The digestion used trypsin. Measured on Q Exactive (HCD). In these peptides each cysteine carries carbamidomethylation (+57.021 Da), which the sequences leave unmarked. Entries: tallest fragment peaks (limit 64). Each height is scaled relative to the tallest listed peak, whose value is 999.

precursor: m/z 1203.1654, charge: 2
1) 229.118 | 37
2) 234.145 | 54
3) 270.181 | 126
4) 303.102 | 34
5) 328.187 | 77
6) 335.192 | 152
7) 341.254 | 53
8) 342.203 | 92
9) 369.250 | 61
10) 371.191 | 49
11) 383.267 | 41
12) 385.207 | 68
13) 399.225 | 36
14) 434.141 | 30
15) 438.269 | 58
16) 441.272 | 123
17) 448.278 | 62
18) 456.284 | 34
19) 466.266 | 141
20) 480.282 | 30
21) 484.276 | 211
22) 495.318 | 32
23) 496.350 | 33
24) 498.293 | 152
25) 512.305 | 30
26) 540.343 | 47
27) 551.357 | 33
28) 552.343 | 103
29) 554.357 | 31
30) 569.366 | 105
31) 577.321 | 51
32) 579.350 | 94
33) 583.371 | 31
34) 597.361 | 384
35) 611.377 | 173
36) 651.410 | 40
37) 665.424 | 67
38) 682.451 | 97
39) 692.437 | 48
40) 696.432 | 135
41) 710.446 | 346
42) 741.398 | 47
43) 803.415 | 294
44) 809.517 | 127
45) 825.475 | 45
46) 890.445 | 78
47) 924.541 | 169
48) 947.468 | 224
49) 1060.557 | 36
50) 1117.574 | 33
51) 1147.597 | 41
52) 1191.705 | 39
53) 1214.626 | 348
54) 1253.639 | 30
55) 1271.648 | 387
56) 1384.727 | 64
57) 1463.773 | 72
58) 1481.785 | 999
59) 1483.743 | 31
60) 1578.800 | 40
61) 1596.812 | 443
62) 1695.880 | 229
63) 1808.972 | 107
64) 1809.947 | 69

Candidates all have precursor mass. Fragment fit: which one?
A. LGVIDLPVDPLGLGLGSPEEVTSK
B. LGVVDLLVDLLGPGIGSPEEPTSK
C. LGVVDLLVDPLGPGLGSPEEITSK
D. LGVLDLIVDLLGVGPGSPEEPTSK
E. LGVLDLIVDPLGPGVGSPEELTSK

It is C, LGVVDLLVDPLGPGLGSPEEITSK. Per candidate, the matched b and y ions number 6 for A, 14 for B, 25 for C, 6 for D and 11 for E.

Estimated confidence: secure, 99%
Interpreted peaks:
234.145: y2
335.192: y3
448.278: y4
577.321: y5
803.415: y7
890.445: y8
947.468: y9
1060.557: y10
1117.574: y11
1214.626: y12
1271.648: y13
1384.727: y14
1481.785: y15
741.398: y15++
1596.812: y16
1695.880: y17
1808.972: y18
270.181: b3
369.250: b4
484.276: b5
597.361: b6
710.446: b7
809.517: b8
924.541: b9
1191.705: b12
1253.639: y13-H2O
1463.773: y15-H2O
1578.800: y16-H2O
466.266: b5-H2O
579.350: b6-H2O
692.437: b7-H2O
341.254: a4
456.284: a5
569.366: a6
682.451: a7
229.118: internal DL
328.187: internal VDL
342.203: internal DLL
371.191: internal GVVD
441.272: internal VDLL